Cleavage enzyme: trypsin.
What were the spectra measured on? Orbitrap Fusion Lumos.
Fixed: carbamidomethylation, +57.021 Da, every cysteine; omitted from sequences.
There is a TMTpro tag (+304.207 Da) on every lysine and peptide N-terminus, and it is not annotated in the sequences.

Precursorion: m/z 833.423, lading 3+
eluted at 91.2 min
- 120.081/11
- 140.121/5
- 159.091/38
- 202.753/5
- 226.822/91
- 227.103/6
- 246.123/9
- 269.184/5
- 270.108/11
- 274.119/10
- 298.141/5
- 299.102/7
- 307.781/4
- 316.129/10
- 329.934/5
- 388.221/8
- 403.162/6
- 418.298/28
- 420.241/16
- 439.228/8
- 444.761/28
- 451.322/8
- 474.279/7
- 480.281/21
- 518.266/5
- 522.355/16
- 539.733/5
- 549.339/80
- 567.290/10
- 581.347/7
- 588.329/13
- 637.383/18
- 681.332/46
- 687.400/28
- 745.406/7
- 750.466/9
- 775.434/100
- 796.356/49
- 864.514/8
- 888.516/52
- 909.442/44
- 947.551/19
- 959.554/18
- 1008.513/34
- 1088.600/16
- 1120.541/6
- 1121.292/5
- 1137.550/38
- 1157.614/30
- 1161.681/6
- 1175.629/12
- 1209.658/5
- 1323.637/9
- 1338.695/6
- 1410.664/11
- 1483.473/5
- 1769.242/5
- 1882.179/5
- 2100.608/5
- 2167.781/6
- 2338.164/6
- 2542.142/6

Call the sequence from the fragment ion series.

Converting the precursor at m/z 833.423 (3+) to neutral mass gives 2497.247 Da.

y ladder from the C-terminus, baseline water + proton = 19.018:
y? 439.228: +420.210 = a gap, not read here
y? 567.290: +128.062 = a gap that may be Q, or A + G (this step gives no order)
y? 681.332: +114.042 = N
y? 796.356: +115.024 = D
y? 909.442: +113.086 = L/I
y? 1008.513: +99.071 = V
y? 1137.550: +129.037 = E
y? 1323.637: +186.087 = W
y? 1410.664: +87.027 = S
Gap from the last y ion to MH+: 1087.59 = a gap, not read here

b series from the N-terminal end, starting value H+ (1.007):
b1 418.298: +417.291 = L/I with the terminal +304.21
b2 549.339: +131.041 = M
b4 775.434: +226.095 = a gap that may be E + P (this step gives no order)
b5 888.516: +113.082 = L/I
b6 959.554: +71.038 = A
b7 1088.600: +129.046 = E
b8 1175.629: +87.029 = S

Combined: LM<gap 226.095>LAESWEVLDN<gap 128.062><gap 420.210>. These steps give only the mass of each gap. Each L may be isoleucine.

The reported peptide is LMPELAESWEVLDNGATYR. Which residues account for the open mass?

226.095 = PE (calculated 226.095)
128.062 = GA (calculated 128.059)
420.210 = TYR (calculated 420.212)
Peptide mass: 2497.248 Da (calculated).

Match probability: 99%
Peak labels: 439.228 (y3 +TYR), 567.290 (y5 +GA), 681.332 (y6 +N), 796.356 (y7 +D), 909.442 (y8 +L), 1008.513 (y9 +V), 1137.550 (y10 +E), 1323.637 (y11 +W), 1410.664 (y12 +S), 418.298 (b1 +L), 549.339 (b2 +M), 775.434 (b4 +PE), 888.516 (b5 +L), 959.554 (b6 +A), 1088.600 (b7 +E), 1175.629 (b8 +S), 1157.614 (b8-H2O), 227.103 (PE internal), 246.123 (SW-CO internal), 274.119 (SW internal), 316.129 (WE internal), 403.162 (ESW internal), 159.091 (immonium W)